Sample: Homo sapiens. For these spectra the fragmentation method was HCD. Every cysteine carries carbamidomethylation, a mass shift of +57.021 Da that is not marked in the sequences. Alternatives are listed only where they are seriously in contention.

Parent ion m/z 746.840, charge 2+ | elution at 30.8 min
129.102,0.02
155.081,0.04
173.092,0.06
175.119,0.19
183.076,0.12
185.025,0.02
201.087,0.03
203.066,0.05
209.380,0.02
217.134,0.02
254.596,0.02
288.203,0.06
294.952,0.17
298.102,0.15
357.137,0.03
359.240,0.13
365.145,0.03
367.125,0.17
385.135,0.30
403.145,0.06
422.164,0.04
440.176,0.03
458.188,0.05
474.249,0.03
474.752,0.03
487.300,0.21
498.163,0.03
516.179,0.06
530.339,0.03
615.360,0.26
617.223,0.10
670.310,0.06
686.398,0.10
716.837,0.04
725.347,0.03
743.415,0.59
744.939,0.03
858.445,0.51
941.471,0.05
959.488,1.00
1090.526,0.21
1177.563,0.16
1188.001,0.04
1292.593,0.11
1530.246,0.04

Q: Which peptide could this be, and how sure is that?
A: EADSMTDGAQQALR (prob. 99%)

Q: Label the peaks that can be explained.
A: 173.092 [a2], 175.119 [y1], 183.076 [b2-H2O], 201.087 [b2], 203.066 [int(DS)], 288.203 [y2], 298.102 [b3-H2O], 359.240 [y3], 385.135 [b4-H2O], 403.145 [b4], 487.300 [y4], 516.179 [b5-H2O], 615.360 [y5], 617.223 [b6-H2O], 686.398 [y6], 743.415 [y7], 858.445 [y8], 941.471 [y9-H2O], 959.488 [y9], 1090.526 [y10], 1177.563 [y11], 1292.593 [y12]

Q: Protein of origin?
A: Replication factor C subunit 2 (RFC2, P35250), residues 142 to 155.

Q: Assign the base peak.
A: It is y9 at m/z 959.488: the last 9 residues (TDGAQQALR), charge 1+.

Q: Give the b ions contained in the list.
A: b2 and b4.